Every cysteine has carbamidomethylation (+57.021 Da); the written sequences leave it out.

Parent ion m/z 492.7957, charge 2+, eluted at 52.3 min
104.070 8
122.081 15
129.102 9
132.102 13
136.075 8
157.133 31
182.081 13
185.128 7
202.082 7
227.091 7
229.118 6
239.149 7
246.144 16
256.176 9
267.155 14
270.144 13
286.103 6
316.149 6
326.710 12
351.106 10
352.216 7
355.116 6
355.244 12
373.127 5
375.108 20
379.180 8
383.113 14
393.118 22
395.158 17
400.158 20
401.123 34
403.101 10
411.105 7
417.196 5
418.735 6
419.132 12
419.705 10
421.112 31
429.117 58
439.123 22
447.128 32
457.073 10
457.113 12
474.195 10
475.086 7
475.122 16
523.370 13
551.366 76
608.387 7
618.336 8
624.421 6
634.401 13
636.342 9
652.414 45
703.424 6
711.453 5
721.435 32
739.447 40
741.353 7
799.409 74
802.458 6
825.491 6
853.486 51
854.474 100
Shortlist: {"VRVPVTSNL": "very high, 99%"}
Modifications: none
Formula: C43H77N13O13
Precursor error: +0.5 ppm
Backbone bonds with an ion: 6 of 8
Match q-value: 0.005
Organism: Homo sapiens
Order not fixed by the main ion series: V1-R2, P4-V5
Ions assigned:
ion	m/z
y1	132.10
y2-NH3	229.12
b2-NH3	239.15
y2	246.14
b2	256.18
y3-NH3	316.15
b6^2	326.71
b3	355.24
y4-NH3	417.20
b8-NH3^2	418.74
a5	523.37
b5	551.37
a6	624.42
b6-H2O	634.40
b6	652.41
a7	711.45
b7-H2O	721.44
b7	739.45
a8	825.49
b8	853.49

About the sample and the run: Source species: Homo sapiens. Experimental condition: strain: Jurkat; material: cells; health: T-cell acute lymphoblastic leukemia; treatment: lysis with sodium deoxycholate; dose: 0.25% (w/v); extract: HLA class I immunoprecipitation (W6/32); fraction: pooled odd fractions. Protease: none. The mass spectrometer was Orbitrap Fusion Lumos.